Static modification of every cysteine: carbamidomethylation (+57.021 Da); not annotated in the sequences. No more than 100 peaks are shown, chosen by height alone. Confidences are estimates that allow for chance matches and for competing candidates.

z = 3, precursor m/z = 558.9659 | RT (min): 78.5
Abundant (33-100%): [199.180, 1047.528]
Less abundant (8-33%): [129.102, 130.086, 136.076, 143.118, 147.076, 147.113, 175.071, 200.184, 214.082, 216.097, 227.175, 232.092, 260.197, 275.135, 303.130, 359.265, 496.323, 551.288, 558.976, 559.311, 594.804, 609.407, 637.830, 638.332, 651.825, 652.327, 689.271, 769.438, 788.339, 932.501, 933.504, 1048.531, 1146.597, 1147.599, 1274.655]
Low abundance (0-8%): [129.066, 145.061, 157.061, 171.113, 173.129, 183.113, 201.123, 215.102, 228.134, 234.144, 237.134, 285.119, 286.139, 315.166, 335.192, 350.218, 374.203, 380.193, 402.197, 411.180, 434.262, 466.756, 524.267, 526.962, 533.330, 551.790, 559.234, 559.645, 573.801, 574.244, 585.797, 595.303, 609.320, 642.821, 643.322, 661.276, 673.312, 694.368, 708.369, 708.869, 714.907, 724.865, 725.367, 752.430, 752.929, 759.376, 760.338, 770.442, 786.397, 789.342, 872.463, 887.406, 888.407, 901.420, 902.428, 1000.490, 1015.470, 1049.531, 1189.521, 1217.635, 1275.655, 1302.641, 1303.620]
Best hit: LLSSGAVDYCLHVLK - 99%
Formula: C75H123N19O22S
Calculated mass: 1673.8811 Da
Precursor error: -3.1 ppm
Explained intensity: 69%
Measured neutral mass: 1673.876 Da
Specificity: one end was not made by the enzyme
Residues the ladder does not order: none
Peak identities: a2 at 199.180 | y8 at 1047.528 | int SSGA at 303.130 | y1 at 147.113 | y8 isotope at 1048.531 | b2 at 227.175 | y7 at 932.501 | int SSG at 232.092 | y9 at 1146.597 | int SSG-H2O at 214.082 | y6 at 769.438 | int AV-CO at 143.118 | y2 at 260.197 | y1-NH3 at 130.086 | y4 at 496.323 | y1-H2O at 129.102 | int SGA at 216.097 | y9 isotope at 1147.599 | immonium Y at 136.076 | y7 isotope at 933.504 | y11 2+ at 637.830 | y5 at 609.407 | int SS-CO at 147.076 | int SS at 175.071 | y3 at 359.265 | a2 isotope at 200.184 | y11 2+ isotope at 638.332 | y11 at 1274.655 | int GA at 129.066 | int SS-H2O at 157.061 | y9 2+ at 573.801 | y6 isotope at 770.442 | y11 isotope at 1275.655 | int SG at 145.061 | y8 2+ at 524.267 | y13 2+ at 724.865 | y10 at 1217.635 | int VD at 215.102 | y10 2+ at 609.320 | int HV at 237.134 | int LHV at 350.218 | int AV at 171.113 | int CLH at 411.180 | int LS at 201.123 | int SGAV at 315.166 | int GAV at 228.134 | y8 2nd isotope at 1049.531 | y7 2+ at 466.756 | int YCLH at 574.244 | int LS-H2O at 183.113 | y13 2+ isotope at 725.367 | int LS-CO at 173.129 | int AVD at 286.139

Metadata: Digestion was done with trypsin. Measured on Orbitrap Exploris 480 (HCD).